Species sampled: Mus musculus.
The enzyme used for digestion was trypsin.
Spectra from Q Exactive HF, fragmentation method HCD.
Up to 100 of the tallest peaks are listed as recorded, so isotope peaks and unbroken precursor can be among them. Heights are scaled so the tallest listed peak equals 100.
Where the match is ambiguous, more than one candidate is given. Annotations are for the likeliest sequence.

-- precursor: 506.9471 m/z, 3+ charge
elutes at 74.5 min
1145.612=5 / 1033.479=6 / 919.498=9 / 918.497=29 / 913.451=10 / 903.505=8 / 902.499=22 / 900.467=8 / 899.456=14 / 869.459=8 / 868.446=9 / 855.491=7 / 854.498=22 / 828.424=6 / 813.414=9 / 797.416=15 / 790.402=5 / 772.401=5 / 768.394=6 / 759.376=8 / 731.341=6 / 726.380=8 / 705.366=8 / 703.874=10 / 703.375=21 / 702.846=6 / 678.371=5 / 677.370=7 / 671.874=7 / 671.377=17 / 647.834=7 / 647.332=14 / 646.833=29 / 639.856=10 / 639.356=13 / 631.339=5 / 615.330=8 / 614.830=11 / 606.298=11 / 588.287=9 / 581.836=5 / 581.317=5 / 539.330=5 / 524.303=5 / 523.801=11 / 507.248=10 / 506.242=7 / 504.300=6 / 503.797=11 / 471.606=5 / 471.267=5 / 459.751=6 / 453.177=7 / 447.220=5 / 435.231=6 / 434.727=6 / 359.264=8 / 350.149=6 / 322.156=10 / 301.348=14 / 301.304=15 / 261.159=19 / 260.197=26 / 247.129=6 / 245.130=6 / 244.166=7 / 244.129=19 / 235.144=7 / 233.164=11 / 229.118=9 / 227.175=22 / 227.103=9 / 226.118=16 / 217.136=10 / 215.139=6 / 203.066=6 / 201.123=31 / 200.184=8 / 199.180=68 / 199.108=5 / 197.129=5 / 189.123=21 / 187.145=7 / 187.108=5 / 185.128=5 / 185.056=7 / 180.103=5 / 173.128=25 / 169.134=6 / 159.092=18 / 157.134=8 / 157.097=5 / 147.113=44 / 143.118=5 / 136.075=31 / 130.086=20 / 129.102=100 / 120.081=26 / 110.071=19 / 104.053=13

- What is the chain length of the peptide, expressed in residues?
  13 amino acid residues.

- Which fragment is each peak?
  [(147.11, "y1 +K"), (260.20, "y2 +L"), (359.26, "y3 +V"), (918.50, "y8"), (459.75, "y8^2"), (523.80, "y9^2 +K"), (581.32, "y10^2 +D"), (646.83, "y11^2 +M"), (703.38, "y12^2 +L"), (227.18, "b2 +IL"), (129.10, "y1-18"), (130.09, "y1-17"), (854.50, "y8-64"), (614.83, "y11-64^2"), (671.38, "y12-64^2"), (199.18, "a2"), (104.05, "imm. M"), (200.18, "a2 iso1"), (524.30, "y9^2 iso1"), (615.33, "y11-64^2 iso1"), (647.33, "y11^2 iso1"), (647.83, "y11^2 iso2"), (671.87, "y12-64^2 iso1"), (703.87, "y12^2 iso1"), (919.50, "y8 iso1")]

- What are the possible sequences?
  ILMDKPEM[Oxidation]SVVLK
Estimated confidence: 98%

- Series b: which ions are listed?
  b2.

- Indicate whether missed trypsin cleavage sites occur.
  None.

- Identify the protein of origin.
  Puromycin-sensitive aminopeptidase (Npepps, Q11011), residues 560 to 572.

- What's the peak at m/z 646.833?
  Identity of m/z 646.833: y11^2 - the last 11 residues (MDKPEMSVVLK), charge 2+.